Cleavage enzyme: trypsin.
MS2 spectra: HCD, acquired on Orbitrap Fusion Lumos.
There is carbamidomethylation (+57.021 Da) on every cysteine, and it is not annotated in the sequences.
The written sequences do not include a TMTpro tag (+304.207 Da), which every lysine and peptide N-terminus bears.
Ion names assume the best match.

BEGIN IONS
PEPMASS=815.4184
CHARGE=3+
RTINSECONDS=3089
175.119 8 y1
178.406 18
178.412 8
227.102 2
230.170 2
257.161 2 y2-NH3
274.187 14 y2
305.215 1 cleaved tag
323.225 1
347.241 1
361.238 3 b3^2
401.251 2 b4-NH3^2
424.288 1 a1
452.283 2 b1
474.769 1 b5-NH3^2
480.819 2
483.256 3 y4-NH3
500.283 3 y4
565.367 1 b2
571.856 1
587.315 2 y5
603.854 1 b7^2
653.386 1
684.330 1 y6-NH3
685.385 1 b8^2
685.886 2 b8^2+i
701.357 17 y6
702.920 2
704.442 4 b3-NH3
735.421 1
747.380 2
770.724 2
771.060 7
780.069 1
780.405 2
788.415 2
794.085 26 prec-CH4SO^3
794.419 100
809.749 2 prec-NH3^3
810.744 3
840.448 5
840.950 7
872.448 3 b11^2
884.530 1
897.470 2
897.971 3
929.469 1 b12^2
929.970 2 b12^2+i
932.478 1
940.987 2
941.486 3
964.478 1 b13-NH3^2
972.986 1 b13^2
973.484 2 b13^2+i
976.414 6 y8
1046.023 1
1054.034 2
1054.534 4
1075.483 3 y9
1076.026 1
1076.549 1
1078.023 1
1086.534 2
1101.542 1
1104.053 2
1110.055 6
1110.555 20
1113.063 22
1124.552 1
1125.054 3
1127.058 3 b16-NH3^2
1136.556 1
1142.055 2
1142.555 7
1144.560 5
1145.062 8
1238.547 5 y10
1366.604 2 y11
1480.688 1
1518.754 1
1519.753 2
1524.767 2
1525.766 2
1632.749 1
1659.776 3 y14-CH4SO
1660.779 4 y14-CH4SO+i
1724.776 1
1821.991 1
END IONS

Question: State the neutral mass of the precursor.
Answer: That works out to 2443.233 Da: (m/z − 1.00728) × 3.

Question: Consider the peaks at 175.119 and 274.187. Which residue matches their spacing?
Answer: gap=99.068; residue=valine (V); residue mass=99.068

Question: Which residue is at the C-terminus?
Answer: Residue: arginine (R).

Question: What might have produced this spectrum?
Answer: FLRPM(+15.99)LQYVCDNSPEVR - 0.98

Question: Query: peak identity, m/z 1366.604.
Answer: The ion y11 accounts for m/z 1366.604: the last 11 residues (QYVCDNSPEVR), charge 1+.

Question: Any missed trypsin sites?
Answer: The peptide contains none.